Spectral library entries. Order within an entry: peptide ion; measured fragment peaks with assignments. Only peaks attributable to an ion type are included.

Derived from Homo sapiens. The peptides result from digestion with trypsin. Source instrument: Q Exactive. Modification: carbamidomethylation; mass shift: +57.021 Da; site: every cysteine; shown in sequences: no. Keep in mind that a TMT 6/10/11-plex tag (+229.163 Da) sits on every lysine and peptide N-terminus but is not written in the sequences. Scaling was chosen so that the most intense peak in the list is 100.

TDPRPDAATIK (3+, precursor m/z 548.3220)
213.087 4 int. DP
230.170 19 intact tag
254.161 22 int. PR
284.124 4 int. PDA
287.192 2 y3-NH3++
303.223 4 a1+
331.218 12 b1+
376.276 14 y1+
428.234 4 b2-H2O+
446.245 100 b2+
466.241 20 int. DPRP
489.360 6 y2+
590.412 6 y3+
590.852 2 y9-NH3++
661.445 4 y4+
682.373 2 b4-NH3+
732.481 12 y5+
944.562 16 y7+
1083.638 4 y8-NH3+
1197.716 59 y9+
Match confidence: secure

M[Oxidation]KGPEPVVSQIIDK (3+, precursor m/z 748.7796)
101.071 8 imm Q
230.170 100 intact tag
376.276 99 y1+
491.303 43 y2+
604.387 60 y3+
717.471 25 y4+
727.484 10 b3-CH4SO+
845.529 9 y5+
932.564 27 y6+
953.583 88 b5-CH4SO+
1017.582 23 b5+
1031.640 11 y7+
1050.634 47 b6-CH4SO+
1114.645 11 b6+
1149.707 45 b7-CH4SO+
1185.707 16 a7+
1213.705 17 b7+
1248.768 21 b8-CH4SO+
1312.771 8 b8+
1335.809 11 b9-CH4SO+
1463.864 9 b10-CH4SO+
Match confidence: secure

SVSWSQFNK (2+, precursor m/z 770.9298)
120.081 4 imm F
159.092 9 imm W
216.097 3 int. SQ
230.170 100 intact tag
246.123 3 int. SW-CO
274.118 5 int. SW
289.207 19 a1+
317.202 40 b1+
376.275 15 y1+
388.275 17 a2+
398.259 3 b2-H2O+
416.270 19 b2+
473.291 4 y2-NH3+
475.306 7 a3+
485.292 6 b3-H2O+
490.318 11 y2+
503.303 27 b3+
637.387 11 y3+
661.387 12 a4+
671.369 3 b4-H2O+
689.381 7 b4+
748.418 6 y4-NH3+
758.401 4 b5-H2O+
765.444 3 y4+
776.414 10 b5+
852.477 7 y5+
876.478 5 a6+
904.471 6 b6+
Match confidence: secure

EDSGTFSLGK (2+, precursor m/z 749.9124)
230.170 100 intact tag
331.218 17 a1+
359.213 20 b1+
376.276 23 y1+
433.297 39 y2+
474.240 45 b2+
546.384 14 y3+
561.271 7 b3+
618.290 9 b4+
633.412 18 y4+
691.347 9 a5+
719.342 15 b5+
780.481 12 y5+
838.412 7 a6+
848.403 7 b6-H2O+
866.412 11 b6+
935.429 8 b7-H2O+
938.553 8 y7+
953.441 17 b7+
1025.587 15 y8+
1066.528 9 b8+
1140.608 8 y9+
Match confidence: secure

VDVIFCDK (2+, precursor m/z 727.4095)
120.081 11 imm F
230.170 100 intact tag
301.243 21 a1+
329.238 20 b1+
376.275 50 y1+
444.265 98 b2+
491.302 10 y2+
515.339 11 a3+
543.334 51 b3+
628.418 8 a4+
651.333 17 y3+
656.418 33 b4+
775.487 6 a5+
798.402 35 y4+
803.487 16 b5+
911.485 15 y5+
935.522 3 a6+
963.517 5 b6+
1010.554 16 y6+
1078.544 14 b7+
1125.579 12 y7+
Match confidence: secure

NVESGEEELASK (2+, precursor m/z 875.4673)
230.170 100 intact tag
344.213 46 b1+
376.275 35 y1+
415.287 15 a2+
443.282 30 b2+
463.308 37 y2+
534.343 21 y3+
544.330 21 a3+
546.290 23 y8++
572.324 32 b3+
647.429 21 y4+
659.356 16 b4+
817.427 11 a6+
845.420 25 b6+
866.464 19 p-H2O++
974.465 27 b7+
1075.503 12 a8+
1103.505 32 b8+
1178.606 18 y9+
1216.590 16 b9+
1287.624 13 b10+
Match confidence: secure